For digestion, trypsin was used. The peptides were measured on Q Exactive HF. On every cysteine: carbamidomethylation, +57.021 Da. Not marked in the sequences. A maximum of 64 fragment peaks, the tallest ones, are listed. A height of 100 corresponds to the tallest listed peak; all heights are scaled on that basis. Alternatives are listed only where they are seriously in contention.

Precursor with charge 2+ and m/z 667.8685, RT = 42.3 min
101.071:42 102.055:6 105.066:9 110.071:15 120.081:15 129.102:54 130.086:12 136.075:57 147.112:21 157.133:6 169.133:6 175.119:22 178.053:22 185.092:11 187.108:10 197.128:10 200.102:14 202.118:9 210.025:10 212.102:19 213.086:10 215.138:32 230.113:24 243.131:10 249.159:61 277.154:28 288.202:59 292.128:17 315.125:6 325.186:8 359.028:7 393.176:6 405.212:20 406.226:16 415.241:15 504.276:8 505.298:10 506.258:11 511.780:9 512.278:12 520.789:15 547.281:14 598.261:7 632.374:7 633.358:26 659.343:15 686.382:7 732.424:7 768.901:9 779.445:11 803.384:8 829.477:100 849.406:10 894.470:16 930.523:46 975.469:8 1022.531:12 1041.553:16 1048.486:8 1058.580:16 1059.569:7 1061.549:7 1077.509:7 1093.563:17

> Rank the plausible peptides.
#1 LYQTPVGAVATSK	99%

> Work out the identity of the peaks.
| m/z | ion |
|---|---|
| 147.112 | y1 |
| 406.226 | y4 |
| 505.298 | y5 |
| 633.358 | y7 |
| 732.424 | y8 |
| 829.477 | y9 |
| 415.241 | y9++ |
| 930.523 | y10 |
| 1058.580 | y11 |
| 277.154 | b2 |
| 405.212 | b3 |
| 506.258 | b4 |
| 129.102 | y1-H2O |
| 130.086 | y1-NH3 |
| 1041.553 | y11-NH3 |
| 520.789 | y11-H2O++ |
| 249.159 | a2 |
| 169.133 | int(PV-CO) |
| 197.128 | int(PV) |
| 202.118 | int(QT-CO) |
| 212.102 | int(QT-H2O) |
| 230.113 | int(QT) |
| 292.128 | int(YQ) |
| 325.186 | int(PVGA) |
| 393.176 | int(YQT) |
| 101.071 | immonium Q |
| 136.075 | immonium Y |
Probably mixed in: EIAQDFKTDLR (2+, m/z 668.35): y1 175.119, b2 243.131, y2 288.202, y4 504.276, y5 632.374, y7 894.470, b9 1048.486, y9 1093.563